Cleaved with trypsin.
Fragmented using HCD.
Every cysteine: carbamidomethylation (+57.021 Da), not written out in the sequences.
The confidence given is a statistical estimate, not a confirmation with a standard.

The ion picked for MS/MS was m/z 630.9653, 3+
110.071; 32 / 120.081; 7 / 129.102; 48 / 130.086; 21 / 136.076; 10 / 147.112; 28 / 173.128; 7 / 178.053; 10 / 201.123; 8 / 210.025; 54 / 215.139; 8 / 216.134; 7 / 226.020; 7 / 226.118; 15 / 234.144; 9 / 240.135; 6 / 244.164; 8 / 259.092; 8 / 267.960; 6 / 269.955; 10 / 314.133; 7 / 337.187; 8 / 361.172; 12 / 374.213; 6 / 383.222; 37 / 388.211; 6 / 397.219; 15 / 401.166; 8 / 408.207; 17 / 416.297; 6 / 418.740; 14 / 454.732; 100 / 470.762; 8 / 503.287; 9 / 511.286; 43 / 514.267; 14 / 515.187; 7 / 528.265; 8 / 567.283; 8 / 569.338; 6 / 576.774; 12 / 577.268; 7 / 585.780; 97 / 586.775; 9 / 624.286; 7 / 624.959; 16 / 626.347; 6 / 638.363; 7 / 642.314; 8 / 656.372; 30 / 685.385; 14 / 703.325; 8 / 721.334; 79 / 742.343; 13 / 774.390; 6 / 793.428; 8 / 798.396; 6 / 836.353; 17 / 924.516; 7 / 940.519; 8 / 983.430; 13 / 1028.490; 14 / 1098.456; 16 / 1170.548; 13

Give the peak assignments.
- 110.071: immonium H
- 120.081: immonium F
- 129.102: y1-H2O
- 130.086: y1-NH3
- 147.112: y1
- 201.123: a2
- 216.134: y2-H2O
- 234.144: y2
- 314.133: int DPT
- 361.172: y7²⁺
- 388.211: b7-H2O²⁺
- 397.219: b7²⁺
- 401.166: int PTDS
- 408.207: y4
- 454.732: b8²⁺
- 515.187: int HDFD
- 528.265: b9²⁺
- 569.338: b5
- 576.774: b10-H2O²⁺
- 577.268: b10-NH3²⁺
- 585.780: b10²⁺
- 624.286: y6
- 624.959: prec-H2O³⁺
- 638.363: b6-H2O
- 656.372: b6
- 703.325: y7-H2O
- 721.334: y7
- 742.343: b13²⁺
- 793.428: b7
- 836.353: y8
- 983.430: y9
- 1098.456: y10
- 1170.548: b10

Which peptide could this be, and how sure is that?
VERIASHDFDPTDSSSK 0.99